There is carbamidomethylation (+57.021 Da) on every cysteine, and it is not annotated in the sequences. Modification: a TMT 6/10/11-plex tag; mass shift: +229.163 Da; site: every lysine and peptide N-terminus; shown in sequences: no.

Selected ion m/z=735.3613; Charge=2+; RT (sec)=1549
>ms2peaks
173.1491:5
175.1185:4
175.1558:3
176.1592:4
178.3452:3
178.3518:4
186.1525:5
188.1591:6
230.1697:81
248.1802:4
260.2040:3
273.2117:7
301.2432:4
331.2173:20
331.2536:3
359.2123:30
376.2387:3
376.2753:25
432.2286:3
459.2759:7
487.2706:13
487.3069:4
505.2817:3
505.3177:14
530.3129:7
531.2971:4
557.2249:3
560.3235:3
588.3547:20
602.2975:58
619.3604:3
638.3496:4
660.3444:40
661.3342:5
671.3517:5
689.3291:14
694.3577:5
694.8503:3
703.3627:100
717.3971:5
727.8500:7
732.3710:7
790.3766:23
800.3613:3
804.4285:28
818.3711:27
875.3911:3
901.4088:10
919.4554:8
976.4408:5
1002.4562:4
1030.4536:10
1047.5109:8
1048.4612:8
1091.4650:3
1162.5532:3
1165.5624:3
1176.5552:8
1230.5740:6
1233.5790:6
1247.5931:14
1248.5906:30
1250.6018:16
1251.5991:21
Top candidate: EQDSEM[+15.9949]EK
Match confidence: 99%
Runners-up: none
PTMs: oxidation on M6
Monoisotopic mass: 1468.7121 Da
Explained intensity: 64%
Bond coverage: 7 of 7
Species: Homo sapiens
Neutral mass: 1468.708 Da
Residues whose order the peaks leave open: none
Assigned peaks:
m/z 230.1697: intact tag
m/z 331.2173: a1
m/z 359.2123: b1
m/z 376.2753: y1
m/z 459.2759: a2
m/z 487.2706: b2
m/z 487.3069: y2-H2O
m/z 505.3177: y2
m/z 588.3547: y3-CH4SO
m/z 602.2975: b3
m/z 661.3342: a4
m/z 689.3291: b4
m/z 703.3627: precursor-CH4SO^2+
m/z 717.3971: y4-CH4SO
m/z 790.3766: a5
m/z 800.3613: b5-H2O
m/z 804.4285: y5-CH4SO
m/z 818.3711: b5
m/z 901.4088: b6-CH4SO
m/z 919.4554: y6-CH4SO
m/z 1030.4536: b7-CH4SO
m/z 1047.5109: y7-CH4SO

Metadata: The study covers Homo sapiens and Mus musculus. Conditions of this sample: material: patient-derived xenograft tumor; clinical group: ER-positive breast cancer; fraction: 04. Proteins were proteolysed with trypsin. Run on LTQ Orbitrap, fragmented with HCD.